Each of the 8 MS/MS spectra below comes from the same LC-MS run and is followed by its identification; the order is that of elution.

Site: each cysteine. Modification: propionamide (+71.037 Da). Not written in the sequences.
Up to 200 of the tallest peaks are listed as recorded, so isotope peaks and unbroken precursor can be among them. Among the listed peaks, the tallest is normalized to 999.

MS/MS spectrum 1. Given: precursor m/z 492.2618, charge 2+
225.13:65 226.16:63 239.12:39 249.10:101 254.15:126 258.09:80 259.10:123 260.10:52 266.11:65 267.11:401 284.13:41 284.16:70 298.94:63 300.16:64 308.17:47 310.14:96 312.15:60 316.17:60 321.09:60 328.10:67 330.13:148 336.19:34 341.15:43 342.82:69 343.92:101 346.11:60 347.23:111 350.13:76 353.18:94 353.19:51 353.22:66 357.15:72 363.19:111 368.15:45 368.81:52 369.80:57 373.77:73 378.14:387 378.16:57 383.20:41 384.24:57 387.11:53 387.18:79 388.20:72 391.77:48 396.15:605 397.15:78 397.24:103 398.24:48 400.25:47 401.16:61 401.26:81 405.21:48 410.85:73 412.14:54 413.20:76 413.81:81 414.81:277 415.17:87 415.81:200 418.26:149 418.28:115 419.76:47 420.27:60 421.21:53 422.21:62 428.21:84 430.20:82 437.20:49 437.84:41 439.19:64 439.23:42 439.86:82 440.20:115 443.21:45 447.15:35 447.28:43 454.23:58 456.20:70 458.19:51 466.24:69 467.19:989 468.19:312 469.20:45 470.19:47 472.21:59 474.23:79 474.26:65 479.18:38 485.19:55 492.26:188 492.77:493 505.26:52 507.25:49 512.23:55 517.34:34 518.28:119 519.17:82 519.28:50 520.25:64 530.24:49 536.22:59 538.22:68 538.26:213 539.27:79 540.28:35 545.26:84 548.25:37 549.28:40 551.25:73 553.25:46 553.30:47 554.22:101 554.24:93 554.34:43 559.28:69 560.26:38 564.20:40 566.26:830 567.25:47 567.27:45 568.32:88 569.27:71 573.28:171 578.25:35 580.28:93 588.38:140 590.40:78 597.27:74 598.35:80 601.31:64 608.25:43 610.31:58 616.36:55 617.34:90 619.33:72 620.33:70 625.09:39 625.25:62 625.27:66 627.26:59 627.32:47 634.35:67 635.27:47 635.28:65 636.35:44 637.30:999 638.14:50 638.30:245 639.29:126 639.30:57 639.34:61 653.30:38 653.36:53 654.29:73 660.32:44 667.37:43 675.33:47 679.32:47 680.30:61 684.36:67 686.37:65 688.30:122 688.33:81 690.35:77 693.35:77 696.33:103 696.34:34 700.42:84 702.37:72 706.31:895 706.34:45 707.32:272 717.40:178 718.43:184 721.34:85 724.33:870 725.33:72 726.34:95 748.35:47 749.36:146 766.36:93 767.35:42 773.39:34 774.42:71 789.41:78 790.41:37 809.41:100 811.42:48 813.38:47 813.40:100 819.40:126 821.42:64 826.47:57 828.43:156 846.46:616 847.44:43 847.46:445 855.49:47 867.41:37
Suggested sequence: HEEAVASLK, probability 99%
Share of listed intensity explained: 45%
Species: Homo sapiens
Assignments: b6 = 637.30, b4 = 467.19, b7-H2O = 706.31, b7 = 724.33, b5 = 566.26, y8 = 846.46, b3 = 396.15, y8 iso1 = 847.46, b2 = 267.11, b3-H2O = 378.14, b4 iso1 = 468.19, b7-H2O iso1 = 707.32, a5 = 538.26, p++ = 492.26, y7 = 717.40, y8-H2O = 828.43, y4 = 418.26, internal EEA = 330.13, y6 = 588.38, b8-H2O = 819.40, internal EE = 259.10, y3 = 347.23, b2-H2O = 249.10, a5 iso1 = 539.27, b3 iso1 = 397.15, b7 iso1 = 725.33, internal EE iso1 = 260.10, y4-H2O = 400.25, b5 iso1 = 567.25, a3 = 368.15, b5-H2O = 548.25, a5 iso2 = 540.28, y5 = 517.34

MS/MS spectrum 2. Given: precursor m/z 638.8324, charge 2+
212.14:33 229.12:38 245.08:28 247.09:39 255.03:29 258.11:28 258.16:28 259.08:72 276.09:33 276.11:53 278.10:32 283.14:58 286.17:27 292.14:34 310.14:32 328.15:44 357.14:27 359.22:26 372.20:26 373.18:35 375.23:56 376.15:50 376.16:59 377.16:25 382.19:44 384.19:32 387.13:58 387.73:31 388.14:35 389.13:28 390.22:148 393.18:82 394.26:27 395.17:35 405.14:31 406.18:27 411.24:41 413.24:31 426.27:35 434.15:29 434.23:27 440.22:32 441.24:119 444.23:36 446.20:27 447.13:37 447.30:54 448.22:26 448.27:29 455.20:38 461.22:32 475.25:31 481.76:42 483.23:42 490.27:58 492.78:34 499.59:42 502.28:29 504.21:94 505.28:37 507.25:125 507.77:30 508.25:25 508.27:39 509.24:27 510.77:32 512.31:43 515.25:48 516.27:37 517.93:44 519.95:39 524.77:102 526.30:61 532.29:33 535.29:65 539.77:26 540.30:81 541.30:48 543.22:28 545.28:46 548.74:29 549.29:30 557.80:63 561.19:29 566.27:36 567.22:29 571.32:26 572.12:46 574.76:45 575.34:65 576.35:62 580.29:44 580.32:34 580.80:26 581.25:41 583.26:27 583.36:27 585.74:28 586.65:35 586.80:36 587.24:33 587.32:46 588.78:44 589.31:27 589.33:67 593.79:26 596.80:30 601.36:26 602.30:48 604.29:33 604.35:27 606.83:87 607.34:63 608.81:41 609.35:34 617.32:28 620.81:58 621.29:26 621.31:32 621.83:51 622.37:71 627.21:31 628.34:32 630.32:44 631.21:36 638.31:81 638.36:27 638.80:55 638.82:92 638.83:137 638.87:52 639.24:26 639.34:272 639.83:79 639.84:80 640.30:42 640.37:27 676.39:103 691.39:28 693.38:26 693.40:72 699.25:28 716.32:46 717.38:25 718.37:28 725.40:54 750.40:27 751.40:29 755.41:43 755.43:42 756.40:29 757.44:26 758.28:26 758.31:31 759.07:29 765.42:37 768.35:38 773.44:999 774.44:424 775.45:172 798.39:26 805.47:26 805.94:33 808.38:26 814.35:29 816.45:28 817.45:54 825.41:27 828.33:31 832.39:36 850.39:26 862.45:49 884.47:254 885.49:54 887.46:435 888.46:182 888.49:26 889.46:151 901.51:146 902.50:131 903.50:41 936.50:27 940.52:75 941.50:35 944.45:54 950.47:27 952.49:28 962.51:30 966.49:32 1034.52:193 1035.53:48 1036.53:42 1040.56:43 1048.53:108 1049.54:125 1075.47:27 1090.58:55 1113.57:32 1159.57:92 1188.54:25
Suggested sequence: VEM(+15.99)QPTELVSK, probability 99%
Share of listed intensity explained: 28%
Species: Homo sapiens
Assignments: y7 = 773.44, y7 iso1 = 774.44, y8-NH3 = 884.47, y7 iso2 = 775.45, y8 = 901.51, y9 iso1 = 1049.54, internal PTEL = 441.24, y9 = 1048.53, y6 = 676.39, y9++ = 524.77, b4 = 504.21, y10-H2O = 1159.57, p-CH4SO++ = 606.83, y5 = 575.34, internal EM(+15.99)Q-H2O = 387.13, b8 = 944.45, b3 = 376.15, y10-H2O++ = 580.29, p-NH3++ = 630.32, y7-H2O = 755.43, b2 = 229.12, internal EM(+15.99)Q = 405.14, b5-H2O = 583.26

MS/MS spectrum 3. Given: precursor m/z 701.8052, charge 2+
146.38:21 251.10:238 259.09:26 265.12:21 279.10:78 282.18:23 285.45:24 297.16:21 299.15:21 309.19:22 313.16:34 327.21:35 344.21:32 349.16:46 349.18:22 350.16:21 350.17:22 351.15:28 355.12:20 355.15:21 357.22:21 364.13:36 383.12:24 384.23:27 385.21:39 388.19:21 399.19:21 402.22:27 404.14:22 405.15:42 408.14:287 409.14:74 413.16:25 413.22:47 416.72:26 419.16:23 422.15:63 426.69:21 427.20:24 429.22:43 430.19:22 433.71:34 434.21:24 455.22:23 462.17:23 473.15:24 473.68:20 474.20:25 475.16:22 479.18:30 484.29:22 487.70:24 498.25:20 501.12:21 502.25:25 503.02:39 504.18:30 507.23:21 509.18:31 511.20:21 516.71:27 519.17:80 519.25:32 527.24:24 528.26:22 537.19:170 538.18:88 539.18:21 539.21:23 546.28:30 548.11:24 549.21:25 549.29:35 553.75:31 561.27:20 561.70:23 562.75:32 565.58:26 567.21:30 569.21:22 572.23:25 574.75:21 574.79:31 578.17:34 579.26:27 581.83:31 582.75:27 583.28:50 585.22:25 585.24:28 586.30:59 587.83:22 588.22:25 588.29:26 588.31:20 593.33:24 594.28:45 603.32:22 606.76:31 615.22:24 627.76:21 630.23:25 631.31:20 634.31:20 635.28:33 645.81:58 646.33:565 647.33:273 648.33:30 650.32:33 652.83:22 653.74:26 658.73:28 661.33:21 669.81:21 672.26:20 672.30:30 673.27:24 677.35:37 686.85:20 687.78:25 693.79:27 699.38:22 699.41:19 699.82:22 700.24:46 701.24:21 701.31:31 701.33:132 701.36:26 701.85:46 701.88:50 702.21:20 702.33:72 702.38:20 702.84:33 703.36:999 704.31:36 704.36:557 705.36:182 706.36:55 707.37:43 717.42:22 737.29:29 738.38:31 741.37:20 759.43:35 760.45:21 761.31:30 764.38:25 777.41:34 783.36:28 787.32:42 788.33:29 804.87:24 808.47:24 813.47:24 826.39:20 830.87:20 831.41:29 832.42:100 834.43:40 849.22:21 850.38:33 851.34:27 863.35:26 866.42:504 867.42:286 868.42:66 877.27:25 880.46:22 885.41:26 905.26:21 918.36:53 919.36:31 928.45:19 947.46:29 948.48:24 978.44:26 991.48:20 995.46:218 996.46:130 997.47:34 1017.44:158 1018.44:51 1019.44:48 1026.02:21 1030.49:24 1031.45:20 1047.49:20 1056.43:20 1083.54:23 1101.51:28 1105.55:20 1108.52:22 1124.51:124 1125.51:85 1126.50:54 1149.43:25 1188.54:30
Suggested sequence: DYEEYGPSICR, probability 99%
Share of listed intensity explained: 35%
Species: Homo sapiens
Assignments: y5 = 646.33, y7 = 866.42, b3 = 408.14, y7 iso1 = 867.42, y5 iso1 = 647.33, a2 = 251.10, y8 = 995.46, b4 = 537.19, y8 iso1 = 996.46, y9 = 1124.51, y9 iso1 = 1125.51, b4-H2O = 519.17, b2 = 279.10, b3 iso1 = 409.14, y7 iso2 = 868.42, internal YEE = 422.15, y2 = 349.16, y4 = 549.29, y7++ = 433.71, y8 iso2 = 997.47, y10-H2O++ = 635.28, y9++ = 562.75, y9-H2O++ = 553.75, internal EEYG = 479.18, y5 iso2 = 648.33, y8-NH3 = 978.44, internal YEEY = 585.22, y7++ iso1 = 434.21, y2 iso1 = 350.17, internal YEE-H2O = 404.14

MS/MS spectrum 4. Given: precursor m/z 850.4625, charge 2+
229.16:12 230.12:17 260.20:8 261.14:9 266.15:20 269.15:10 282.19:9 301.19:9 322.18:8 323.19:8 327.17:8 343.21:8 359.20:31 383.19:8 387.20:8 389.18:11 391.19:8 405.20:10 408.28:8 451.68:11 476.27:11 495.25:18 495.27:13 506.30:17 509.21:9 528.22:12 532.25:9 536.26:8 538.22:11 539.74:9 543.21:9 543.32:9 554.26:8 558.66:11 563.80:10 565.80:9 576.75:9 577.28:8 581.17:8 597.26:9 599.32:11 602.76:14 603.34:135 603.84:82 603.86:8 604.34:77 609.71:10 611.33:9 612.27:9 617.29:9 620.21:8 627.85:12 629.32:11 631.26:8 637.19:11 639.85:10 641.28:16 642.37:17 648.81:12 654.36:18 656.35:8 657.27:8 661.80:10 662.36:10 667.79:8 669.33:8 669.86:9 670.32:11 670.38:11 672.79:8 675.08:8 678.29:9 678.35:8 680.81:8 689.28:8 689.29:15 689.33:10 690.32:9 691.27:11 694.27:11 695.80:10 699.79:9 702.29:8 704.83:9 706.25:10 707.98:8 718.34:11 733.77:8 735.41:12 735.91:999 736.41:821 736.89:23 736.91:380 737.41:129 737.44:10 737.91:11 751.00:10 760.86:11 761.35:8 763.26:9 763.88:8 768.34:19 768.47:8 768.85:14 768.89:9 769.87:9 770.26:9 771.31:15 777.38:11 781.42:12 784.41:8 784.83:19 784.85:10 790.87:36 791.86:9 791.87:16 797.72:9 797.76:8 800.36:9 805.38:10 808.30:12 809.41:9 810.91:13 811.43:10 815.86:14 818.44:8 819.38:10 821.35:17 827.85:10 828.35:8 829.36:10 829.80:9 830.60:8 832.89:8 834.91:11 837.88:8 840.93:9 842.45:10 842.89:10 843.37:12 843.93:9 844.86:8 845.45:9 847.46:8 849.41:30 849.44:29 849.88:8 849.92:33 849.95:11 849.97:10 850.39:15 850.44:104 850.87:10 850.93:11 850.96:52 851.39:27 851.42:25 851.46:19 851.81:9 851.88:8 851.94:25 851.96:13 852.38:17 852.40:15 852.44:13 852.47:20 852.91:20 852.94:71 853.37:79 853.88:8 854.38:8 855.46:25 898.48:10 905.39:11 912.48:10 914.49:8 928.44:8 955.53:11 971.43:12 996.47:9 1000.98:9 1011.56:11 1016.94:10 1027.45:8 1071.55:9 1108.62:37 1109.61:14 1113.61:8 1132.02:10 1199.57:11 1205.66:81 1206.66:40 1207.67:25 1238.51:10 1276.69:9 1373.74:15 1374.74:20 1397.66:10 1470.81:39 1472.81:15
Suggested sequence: TQPPAPPGVSPQALPSR, probability 90%
Share of listed intensity explained: 58%
Species: Homo sapiens
Assignments: y15++ = 735.91, y15++ iso1 = 736.41, y15++ iso2 = 736.91, y12++ = 603.34, y15++ iso3 = 737.41, y12++ iso1 = 603.84, y12 = 1205.66, y12++ iso2 = 604.34, y12 iso1 = 1206.66, y15 = 1470.81, y11 = 1108.62, y3 = 359.20, y12 iso2 = 1207.67, y8 = 855.46, internal PPA = 266.15, y14 iso1 = 1374.74, b5 = 495.25, y6-NH3 = 654.36, b2 = 230.12, y14 = 1373.74, y10 = 1011.56, y5 = 543.32, b9 = 845.45, y13 = 1276.69, b3 = 327.17, b10-H2O = 914.49

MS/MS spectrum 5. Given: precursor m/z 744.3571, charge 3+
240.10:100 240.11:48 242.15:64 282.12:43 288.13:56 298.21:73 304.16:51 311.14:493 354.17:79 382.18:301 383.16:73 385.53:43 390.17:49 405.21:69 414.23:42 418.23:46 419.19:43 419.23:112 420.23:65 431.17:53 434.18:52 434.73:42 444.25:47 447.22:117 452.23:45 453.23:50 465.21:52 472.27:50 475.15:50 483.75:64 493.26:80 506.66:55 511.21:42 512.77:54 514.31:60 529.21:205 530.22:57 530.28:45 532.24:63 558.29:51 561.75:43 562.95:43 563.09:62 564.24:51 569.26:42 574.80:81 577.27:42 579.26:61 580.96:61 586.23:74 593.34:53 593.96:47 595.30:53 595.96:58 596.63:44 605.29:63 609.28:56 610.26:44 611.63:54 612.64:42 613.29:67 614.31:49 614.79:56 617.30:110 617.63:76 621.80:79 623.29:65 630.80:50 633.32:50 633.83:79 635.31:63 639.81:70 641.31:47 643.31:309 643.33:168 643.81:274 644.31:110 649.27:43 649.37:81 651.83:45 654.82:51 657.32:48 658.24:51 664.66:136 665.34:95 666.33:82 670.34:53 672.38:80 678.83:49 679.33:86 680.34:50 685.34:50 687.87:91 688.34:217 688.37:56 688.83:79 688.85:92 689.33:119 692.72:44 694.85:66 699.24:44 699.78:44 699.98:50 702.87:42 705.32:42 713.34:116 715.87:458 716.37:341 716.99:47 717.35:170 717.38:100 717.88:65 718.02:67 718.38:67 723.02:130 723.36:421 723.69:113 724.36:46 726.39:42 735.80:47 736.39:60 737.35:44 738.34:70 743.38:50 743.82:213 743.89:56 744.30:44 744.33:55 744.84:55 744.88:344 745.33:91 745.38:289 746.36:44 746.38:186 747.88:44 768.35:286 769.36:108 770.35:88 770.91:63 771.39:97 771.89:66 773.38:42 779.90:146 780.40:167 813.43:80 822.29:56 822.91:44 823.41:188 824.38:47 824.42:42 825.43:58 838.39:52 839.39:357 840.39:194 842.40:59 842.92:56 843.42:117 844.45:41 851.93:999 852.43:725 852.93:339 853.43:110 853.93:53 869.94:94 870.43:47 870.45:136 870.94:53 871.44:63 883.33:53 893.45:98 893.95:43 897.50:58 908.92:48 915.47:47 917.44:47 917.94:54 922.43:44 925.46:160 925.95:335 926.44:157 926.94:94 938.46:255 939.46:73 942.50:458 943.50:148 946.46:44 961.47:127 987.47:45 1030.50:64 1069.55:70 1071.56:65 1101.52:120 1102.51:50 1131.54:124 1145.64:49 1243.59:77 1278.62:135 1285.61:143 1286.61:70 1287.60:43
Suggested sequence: (-17.03)-QQAAM(+15.99)GSQGNLSAEVEQATRR, probability 90%
Share of listed intensity explained: 29%
Species: Homo sapiens
Assignments: y16++ = 851.93, y16++ iso1 = 852.43, b3 = 311.14, y13++ = 715.87, y13++ iso1 = 716.37, y16++ iso2 = 852.93, y17++ iso1 = 925.95, b4 = 382.18, b5 = 529.21, y15++ = 823.41, y14++ iso1 = 780.40, y17++ = 925.46, y14++ = 779.90, y19+++ = 664.66, y16-NH3++ = 843.42, y16++ iso3 = 853.43, b2 = 240.10, y17-CH4SO++ = 893.45, y14-NH3++ = 771.39, b6 = 586.23, p-H2O+++ = 738.34, y14-NH3++ iso1 = 771.89, y14-H2O++ = 770.91, y16-H2O++ = 842.92, y19-H2O++ = 987.47, y9++ = 530.28, y17-CH4SO++ iso1 = 893.95
Likely interfering peptide: LPFTDGDAQQLQR (2+, m/z 744.88): y5 = 672.38, y8 = 915.47, y9 = 1030.50, y10 = 1131.54

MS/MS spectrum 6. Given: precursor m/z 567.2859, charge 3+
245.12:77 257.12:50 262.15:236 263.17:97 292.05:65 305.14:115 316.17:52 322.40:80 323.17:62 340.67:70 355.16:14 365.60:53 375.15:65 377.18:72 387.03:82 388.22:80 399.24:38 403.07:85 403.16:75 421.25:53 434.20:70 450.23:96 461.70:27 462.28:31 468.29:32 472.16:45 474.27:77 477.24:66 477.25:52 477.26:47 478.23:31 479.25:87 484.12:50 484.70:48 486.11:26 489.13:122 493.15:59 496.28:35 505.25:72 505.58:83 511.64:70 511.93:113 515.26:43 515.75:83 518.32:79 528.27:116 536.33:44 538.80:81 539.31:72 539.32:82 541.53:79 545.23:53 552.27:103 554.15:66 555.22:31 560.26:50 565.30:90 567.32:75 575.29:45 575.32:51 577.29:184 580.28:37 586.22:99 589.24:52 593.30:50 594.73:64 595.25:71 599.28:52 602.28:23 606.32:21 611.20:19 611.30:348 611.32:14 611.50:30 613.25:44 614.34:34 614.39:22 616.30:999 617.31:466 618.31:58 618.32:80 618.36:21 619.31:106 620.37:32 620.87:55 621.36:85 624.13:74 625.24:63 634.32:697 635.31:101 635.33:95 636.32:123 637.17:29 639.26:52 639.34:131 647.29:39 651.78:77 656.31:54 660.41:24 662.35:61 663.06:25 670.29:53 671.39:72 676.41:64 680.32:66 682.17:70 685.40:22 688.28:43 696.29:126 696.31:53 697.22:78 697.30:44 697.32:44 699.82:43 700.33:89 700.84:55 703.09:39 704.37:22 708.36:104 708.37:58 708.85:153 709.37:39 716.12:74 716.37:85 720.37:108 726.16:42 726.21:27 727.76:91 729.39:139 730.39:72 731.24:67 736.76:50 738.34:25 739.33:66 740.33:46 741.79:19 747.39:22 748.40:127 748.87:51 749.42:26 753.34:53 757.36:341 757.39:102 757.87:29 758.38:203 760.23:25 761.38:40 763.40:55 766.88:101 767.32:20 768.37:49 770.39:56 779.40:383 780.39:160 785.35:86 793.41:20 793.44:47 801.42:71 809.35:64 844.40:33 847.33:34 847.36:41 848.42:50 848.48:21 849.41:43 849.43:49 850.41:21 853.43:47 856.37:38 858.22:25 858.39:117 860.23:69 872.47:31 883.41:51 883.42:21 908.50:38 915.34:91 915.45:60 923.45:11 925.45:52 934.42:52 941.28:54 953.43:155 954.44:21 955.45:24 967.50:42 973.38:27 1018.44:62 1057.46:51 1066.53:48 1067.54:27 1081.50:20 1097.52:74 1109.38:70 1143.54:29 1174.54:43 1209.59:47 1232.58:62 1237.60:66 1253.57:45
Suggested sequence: APPPSLTDCIGTVDSR, probability 90%
Share of listed intensity explained: 30%
Species: Homo sapiens
Assignments: y6-H2O = 616.30, y6 = 634.32, b8 = 779.40, internal PPSLTD = 611.30, y14-H2O++ = 757.36, y2 = 262.15, y5 = 577.29, b8 iso1 = 780.39, b9 = 953.43, y13-H2O++ = 708.85, y7-H2O = 729.39, b5 = 450.23, y6 iso1 = 635.33, y2-NH3 = 245.12, y3 = 377.18, y7-H2O iso1 = 730.39, y11-H2O = 1232.58, y5-NH3 = 560.26, b10 = 1066.53, b8-H2O = 761.38, y14-H2O++ iso1 = 757.87, b10 iso1 = 1067.54, b9 iso2 = 955.45, y7 = 747.39, b9 iso1 = 954.44

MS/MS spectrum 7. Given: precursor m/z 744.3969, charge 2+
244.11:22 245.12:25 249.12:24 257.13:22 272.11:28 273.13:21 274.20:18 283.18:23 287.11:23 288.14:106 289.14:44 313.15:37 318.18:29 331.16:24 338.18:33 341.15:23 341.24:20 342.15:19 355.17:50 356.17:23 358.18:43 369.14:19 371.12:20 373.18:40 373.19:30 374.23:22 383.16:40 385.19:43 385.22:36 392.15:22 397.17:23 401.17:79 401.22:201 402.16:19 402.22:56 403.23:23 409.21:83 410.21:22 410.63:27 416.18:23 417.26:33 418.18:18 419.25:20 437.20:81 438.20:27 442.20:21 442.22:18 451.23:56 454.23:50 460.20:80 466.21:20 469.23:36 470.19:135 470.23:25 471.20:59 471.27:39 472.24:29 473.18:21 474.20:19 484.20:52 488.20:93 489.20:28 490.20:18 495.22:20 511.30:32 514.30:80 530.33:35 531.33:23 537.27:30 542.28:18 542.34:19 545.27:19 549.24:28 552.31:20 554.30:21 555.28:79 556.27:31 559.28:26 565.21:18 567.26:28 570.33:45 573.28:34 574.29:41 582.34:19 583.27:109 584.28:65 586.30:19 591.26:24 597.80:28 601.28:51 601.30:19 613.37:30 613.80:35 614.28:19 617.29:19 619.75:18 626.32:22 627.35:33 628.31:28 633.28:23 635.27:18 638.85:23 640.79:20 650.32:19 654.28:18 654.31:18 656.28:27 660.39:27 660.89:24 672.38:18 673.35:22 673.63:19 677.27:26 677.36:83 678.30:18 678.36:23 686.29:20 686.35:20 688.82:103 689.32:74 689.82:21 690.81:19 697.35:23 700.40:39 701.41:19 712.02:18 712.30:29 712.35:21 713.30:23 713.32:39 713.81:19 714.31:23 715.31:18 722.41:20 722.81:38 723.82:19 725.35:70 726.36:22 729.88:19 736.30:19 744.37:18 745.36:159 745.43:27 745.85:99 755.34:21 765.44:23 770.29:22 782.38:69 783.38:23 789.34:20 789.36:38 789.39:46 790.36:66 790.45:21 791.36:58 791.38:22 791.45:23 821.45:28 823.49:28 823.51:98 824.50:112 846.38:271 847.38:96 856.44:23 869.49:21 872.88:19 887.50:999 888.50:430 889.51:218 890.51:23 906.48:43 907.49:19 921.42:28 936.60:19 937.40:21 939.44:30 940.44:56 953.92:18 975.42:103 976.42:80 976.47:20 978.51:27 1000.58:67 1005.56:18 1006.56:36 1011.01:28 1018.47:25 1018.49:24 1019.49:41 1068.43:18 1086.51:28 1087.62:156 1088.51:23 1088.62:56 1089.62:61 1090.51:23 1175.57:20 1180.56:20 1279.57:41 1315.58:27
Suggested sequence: GDVESIPIM(+15.99)LVGNK, probability 90%
Share of listed intensity explained: 36%
Species: Homo sapiens
Assignments: y8 = 887.50, y8 iso1 = 888.50, y8 iso2 = 889.51, y10 = 1087.62, b5-H2O = 470.19, b6-H2O = 583.27, y8-CH4SO = 823.51, b5 = 488.20, y6 = 677.36, a5 = 460.20, b4 = 401.17, y9 = 1000.58, b6-H2O iso1 = 584.28, y10 iso2 = 1089.62, b5-H2O iso1 = 471.20, b9-H2O = 940.44, y10 iso1 = 1088.62, b6 = 601.28, internal PIM(+15.99)LV = 570.33, internal PIM(+15.99) = 358.18, b4-H2O = 383.16, y5 = 530.33, internal PIM(+15.99)LVG = 627.35, y6-CH4SO = 613.37, y3 = 318.18, b5 iso1 = 489.20, y6 iso1 = 678.36, y5 iso1 = 531.33, y8 iso3 = 890.51, y7 = 790.45
Likely interfering peptide: TISASTQVQGGDFNLYENMR (3+, m/z 744.36): y4 = 549.24, y7 = 939.44, y8 = 1086.51, y11 = 1315.58

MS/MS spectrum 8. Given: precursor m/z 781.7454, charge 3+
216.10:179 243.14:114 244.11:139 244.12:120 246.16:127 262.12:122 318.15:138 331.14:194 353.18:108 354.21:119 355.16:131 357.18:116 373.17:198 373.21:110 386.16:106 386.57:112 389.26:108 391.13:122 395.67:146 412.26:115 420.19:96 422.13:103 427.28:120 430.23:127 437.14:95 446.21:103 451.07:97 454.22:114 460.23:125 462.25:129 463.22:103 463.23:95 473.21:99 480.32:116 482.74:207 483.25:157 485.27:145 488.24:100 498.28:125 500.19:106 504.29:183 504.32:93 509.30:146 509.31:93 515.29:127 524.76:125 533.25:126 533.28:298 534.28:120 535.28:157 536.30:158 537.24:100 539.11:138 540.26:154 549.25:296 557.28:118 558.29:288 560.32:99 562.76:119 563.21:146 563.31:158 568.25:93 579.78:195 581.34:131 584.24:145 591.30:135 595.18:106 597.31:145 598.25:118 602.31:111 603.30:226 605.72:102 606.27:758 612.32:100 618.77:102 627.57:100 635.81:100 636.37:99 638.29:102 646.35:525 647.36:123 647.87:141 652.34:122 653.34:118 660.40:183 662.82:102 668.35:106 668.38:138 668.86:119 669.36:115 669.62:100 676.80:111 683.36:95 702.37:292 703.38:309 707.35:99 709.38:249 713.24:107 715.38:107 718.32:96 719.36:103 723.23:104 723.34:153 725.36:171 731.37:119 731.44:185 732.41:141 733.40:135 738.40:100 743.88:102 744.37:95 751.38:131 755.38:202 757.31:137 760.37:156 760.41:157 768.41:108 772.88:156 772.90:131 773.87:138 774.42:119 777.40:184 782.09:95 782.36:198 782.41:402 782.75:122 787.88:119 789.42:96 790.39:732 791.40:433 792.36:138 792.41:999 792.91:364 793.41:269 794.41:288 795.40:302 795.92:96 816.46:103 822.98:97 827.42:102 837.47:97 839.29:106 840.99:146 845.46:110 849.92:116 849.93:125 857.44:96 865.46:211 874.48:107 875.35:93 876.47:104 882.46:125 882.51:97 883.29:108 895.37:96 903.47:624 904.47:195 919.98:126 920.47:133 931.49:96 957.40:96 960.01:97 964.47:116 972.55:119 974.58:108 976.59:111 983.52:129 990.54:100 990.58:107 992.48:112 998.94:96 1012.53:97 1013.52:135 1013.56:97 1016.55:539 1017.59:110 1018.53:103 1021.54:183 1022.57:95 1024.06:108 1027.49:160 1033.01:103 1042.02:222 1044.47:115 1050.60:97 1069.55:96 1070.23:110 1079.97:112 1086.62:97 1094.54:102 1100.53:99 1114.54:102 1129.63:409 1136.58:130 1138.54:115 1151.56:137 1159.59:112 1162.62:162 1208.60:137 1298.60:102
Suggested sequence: NFSAIINPPQACILAIGASEDK, probability 90%
Share of listed intensity explained: 26%
Species: Homo sapiens
Assignments: y15++ = 792.41, y6 = 606.27, y8 = 790.39, y9 = 903.47, y10 = 1016.55, b6 = 646.35, y8 iso1 = 791.40, y15++ iso1 = 792.91, b5 = 533.28, y5 = 549.25, y15++ iso2 = 793.41, y3-H2O = 373.17, y9 iso1 = 904.47, b3-H2O = 331.14, internal GAS = 216.10, b7 = 760.41, b2-H2O = 244.11, b11-NH3 = 1136.58, b2 = 262.12, y2-H2O = 244.12, b5 iso1 = 534.28, internal AIIN = 412.26, y7 = 719.36, y20-NH3++ = 1033.01, y14++ = 743.88, b4 = 420.19, b8 = 857.44

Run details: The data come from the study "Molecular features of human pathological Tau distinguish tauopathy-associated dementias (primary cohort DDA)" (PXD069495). Species of origin: Homo sapiens. The sample: material: cerebral cortex; clinical group: Alzheimer disease; extract: sarkosyl-insoluble fraction. The digesting enzyme was trypsin. Run on timsTOF Pro.